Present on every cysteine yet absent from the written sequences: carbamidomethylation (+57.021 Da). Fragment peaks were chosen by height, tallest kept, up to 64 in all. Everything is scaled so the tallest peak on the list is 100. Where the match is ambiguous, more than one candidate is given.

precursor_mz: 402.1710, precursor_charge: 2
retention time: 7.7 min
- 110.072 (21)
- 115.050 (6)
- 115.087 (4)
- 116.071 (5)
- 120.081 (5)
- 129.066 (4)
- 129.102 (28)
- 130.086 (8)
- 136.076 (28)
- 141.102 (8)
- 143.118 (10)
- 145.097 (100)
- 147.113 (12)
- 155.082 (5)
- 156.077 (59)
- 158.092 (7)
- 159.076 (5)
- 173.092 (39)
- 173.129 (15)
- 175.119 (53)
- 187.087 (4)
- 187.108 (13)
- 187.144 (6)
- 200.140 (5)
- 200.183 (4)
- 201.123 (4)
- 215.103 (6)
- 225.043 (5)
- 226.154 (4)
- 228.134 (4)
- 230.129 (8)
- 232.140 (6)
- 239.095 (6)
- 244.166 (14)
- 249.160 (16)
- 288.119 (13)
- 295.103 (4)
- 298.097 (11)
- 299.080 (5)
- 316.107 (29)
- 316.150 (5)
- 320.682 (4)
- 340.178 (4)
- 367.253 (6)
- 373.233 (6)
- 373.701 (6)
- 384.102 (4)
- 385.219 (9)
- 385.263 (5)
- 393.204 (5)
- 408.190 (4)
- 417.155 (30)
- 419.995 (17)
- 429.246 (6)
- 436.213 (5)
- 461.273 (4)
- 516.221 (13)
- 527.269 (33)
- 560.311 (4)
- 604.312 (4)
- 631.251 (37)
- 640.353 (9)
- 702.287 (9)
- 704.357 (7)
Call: TADVTCH
Assignment confidence: 99%
Modifications: only the fixed ones; Chemical formula: C31H50N10O13S; Theoretical neutral mass: 802.3280 Da; Precursor mass error: -0.6 ppm; Intensity explained: 49%; Backbone bonds with an ion: 6 of 6; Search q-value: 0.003; From protein: Elongation factor Tu (A0A0F7SMP1); Protein positions: 407-413; Protein's organism: Phaffia rhodozyma; Measured neutral mass: 802.327 Da
Peak assignments: 156.077 -> y1, 316.107 -> y2, 417.155 -> y3, 516.221 -> y4, 631.251 -> y5, 702.287 -> y6, 173.092 -> b2, 288.119 -> b3, 298.097 -> y2-H2O, 155.082 -> b2-H2O, 145.097 -> a2, 173.129 -> int(VT-CO), 187.108 -> int(DV-CO), 201.123 -> int(VT), 215.103 -> int(DV), 316.150 -> int(DVT), 110.072 -> imm. H

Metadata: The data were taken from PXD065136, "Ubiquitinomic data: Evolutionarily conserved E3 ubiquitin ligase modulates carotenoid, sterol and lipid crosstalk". The biological material was derived from Phaffia rhodozyma. The sample: strain: CBS 6938; genotype: wild type; material: cells; time: 12 h culture; extract: K-ε-GG ubiquitin remnant peptide enrichment. The digest was prepared with trypsin. Acquisition details: instrument Q Exactive HF-X, fragmentation HCD.